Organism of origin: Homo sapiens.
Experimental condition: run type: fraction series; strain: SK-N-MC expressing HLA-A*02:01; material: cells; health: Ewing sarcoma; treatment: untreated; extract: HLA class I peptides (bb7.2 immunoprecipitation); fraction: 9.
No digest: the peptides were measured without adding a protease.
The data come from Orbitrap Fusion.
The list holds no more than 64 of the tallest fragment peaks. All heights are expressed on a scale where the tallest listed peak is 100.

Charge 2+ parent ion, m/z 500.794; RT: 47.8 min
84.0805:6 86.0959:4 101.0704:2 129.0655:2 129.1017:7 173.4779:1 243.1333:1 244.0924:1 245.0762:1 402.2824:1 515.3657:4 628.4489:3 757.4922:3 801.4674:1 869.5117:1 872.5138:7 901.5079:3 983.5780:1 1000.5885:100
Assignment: GADELLKRV - 0.99
Mods: none
Molecular formula: C43H77N13O14
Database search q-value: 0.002
Organism: Homo sapiens
Order not shown by the fragments: G1-A2, K7-V9
Interpreted peaks: 872.51 = y7, 84.08 = K-NH3 immonium, 86.10 = L/I immonium, 515.37 = y4, 628.45 = y5, 757.49 = y6, 129.07 = b2, 101.07 = a2, 402.28 = y3, 244.09 = b3